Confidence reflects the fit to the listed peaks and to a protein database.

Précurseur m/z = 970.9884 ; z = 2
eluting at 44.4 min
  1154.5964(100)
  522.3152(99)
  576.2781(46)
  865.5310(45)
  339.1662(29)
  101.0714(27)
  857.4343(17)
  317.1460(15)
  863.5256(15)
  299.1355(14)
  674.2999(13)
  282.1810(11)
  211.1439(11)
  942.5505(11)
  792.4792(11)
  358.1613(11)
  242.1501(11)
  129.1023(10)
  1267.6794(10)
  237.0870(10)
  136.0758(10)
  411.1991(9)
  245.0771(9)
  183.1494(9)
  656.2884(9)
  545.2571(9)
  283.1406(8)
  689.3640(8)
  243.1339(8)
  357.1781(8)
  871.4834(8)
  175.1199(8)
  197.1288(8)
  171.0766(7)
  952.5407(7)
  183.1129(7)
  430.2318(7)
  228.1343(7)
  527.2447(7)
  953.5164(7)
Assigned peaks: y1 at 175.12; y4 at 522.32; y7 at 857.43; y10 at 1154.60; y11 at 1267.68; b3 at 317.15; b4 at 430.23; b5 at 545.26; b6 at 674.30; b2-H2O at 171.08; b3-H2O at 299.14; b5-H2O at 527.24; b6-H2O at 656.29; IP-CO internal at 183.15; IP internal at 211.14; QL internal at 242.15; EI internal at 243.13; DE internal at 245.08; QLD internal at 357.18; LDE internal at 358.16; imm(Q) at 101.07; imm(Y) at 136.08
Interpretation: STQLDEIPSIGYDPHLR (0.99)
Mods: none
Theoretical neutral mass: 1939.9640 Da
Error: -0.9 ppm
Share of listed intensity explained: 62%
Bonds covered: 8 of 16
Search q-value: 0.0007
Protein match: Eukaryotic translation initiation factor 3 subunit A (RPG1, P38249)
Location: 334-350
Order taken from the database: S1-Q3, P8-I10, G11-D13, P14-L16

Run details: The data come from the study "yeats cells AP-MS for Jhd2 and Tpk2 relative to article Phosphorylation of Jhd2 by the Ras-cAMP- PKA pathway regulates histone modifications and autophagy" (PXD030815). The sample was obtained from Saccharomyces cerevisiae. Sample conditions: material: affinity-purified protein complexes from cell lysate; medium: YPD rich medium; time: grown to OD600 1.0; extract: anti-FLAG or IgG bead affinity purification, on-bead trypsin digest. The protease here was trypsin. Acquisition: HCD on Q Exactive HF.